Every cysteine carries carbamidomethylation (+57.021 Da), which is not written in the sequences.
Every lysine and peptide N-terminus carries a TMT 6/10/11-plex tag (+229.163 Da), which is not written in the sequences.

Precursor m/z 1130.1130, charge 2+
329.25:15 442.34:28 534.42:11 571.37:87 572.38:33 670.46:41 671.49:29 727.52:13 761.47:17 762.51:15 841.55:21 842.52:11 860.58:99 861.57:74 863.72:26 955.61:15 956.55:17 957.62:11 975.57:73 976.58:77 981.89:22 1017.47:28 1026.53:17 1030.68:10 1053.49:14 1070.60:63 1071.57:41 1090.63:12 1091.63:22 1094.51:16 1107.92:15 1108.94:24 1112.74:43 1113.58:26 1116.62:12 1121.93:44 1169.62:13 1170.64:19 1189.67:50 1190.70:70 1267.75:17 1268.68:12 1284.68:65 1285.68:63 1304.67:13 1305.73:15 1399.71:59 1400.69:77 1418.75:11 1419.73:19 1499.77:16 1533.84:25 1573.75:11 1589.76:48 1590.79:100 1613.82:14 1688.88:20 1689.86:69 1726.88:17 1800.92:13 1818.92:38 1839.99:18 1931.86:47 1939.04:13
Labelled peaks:
860.58 y7
571.37 b3
975.57 y8
1284.68 b10
1070.60 b8
1285.68 b10 13C
1399.71 b11
1189.67 y10
1589.76 y14
1121.93 prec-NH3++
670.46 b4
1071.57 b8 13C
572.38 b3 13C
442.34 b2
841.55 b6
1688.88 y15
1267.75 b10-NH3
761.47 y6
955.61 b7
329.25 b1
1053.49 b8-NH3
1169.62 b9
727.52 b5
1304.67 y11
1800.92 y16-NH3
1268.68 b10-NH3 13C
1090.63 y9
1418.75 y12
534.42 y4
Putative IDs:
- VIEVGNNDVDDVNIIVFR (99%)
Modifications: only the fixed ones
Calculated mass: 2258.2110 Da
Cleavages seen: 13 of 17
Source protein: BOS complex subunit NOMO1 (Nomo1, Q6GQT9)
Species: Mus musculus

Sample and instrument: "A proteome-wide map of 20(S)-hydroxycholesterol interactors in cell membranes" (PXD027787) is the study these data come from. The biological source of the sample is Mus musculus. Experimental condition: strain: NIH3T3; material: cell lysate; extract: biotinylated 20(S)-hydroxycholesterol probe pulldown; method: TMT6plex labelling, real-time search. Proteins were cut into peptides with trypsin. Precursor fragmentation: CID. Fragment tolerance: 0.5 m/z.